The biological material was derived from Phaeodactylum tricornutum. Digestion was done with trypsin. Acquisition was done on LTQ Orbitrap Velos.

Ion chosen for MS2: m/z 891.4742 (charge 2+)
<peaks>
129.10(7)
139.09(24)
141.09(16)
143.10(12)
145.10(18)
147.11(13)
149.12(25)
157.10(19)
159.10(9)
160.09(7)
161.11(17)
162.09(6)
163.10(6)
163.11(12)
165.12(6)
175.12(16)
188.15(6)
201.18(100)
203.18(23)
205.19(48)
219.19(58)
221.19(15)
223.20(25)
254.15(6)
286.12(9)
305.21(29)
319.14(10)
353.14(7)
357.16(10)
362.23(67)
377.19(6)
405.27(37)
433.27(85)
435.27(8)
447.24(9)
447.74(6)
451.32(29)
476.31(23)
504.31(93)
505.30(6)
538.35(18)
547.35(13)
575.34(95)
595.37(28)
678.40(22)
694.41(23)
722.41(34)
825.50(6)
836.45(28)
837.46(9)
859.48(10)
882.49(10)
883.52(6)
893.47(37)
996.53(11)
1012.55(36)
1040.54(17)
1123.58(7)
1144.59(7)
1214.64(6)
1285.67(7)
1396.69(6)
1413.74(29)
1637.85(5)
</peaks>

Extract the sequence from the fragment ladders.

Precursor neutral mass is 1780.934 Da (m/z 891.4742, charge state 2+).

y ions in order from the C-terminus, measured from water plus a proton (19.018):
y1 451.32: +432.30 = K(+304.21)
y2 538.35: +87.03 = S
y3 595.37: +57.02 = G
Beyond the last y ion, up to the whole peptide (MH+): 1186.57 = an unassigned stretch

b-ion ladder, read starting at the N-terminus, from a single proton (1.007):
b1 362.23: +361.22 = G with the terminal +304.21
b2 433.27: +71.04 = A
b3 504.31: +71.04 = A
b4 575.34: +71.03 = A
b5 722.41: +147.07 = F
b6 836.45: +114.04 = N
b7 893.47: +57.02 = G
b8 1040.54: +147.07 = F

Between the cleavages of b 1040.54 and y 595.37, by the precursor mass: 147.04 = M(+15.99)

Result: (itraq8)-GAAAFNGFM(ox)GSK(itraq8), 1780.939 Da (calculated).

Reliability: 99%
Peak labels: 305.21 tag ion, 319.14 int FNG, 362.23 b1, 405.27 a2, 433.27 b2, 451.32 y1, 476.31 a3, 504.31 b3, 538.35 y2, 547.35 a4, 575.34 b4, 595.37 y3, 678.40 y4-CH4SO, 694.41 a5, 722.41 b5, 836.45 b6, 882.49 y6-CH4SO, 893.47 b7, 996.53 y7-CH4SO, 1012.55 a8, 1040.54 b8, 1123.58 b9-CH4SO, 1214.64 y9-CH4SO, 1285.67 y10-CH4SO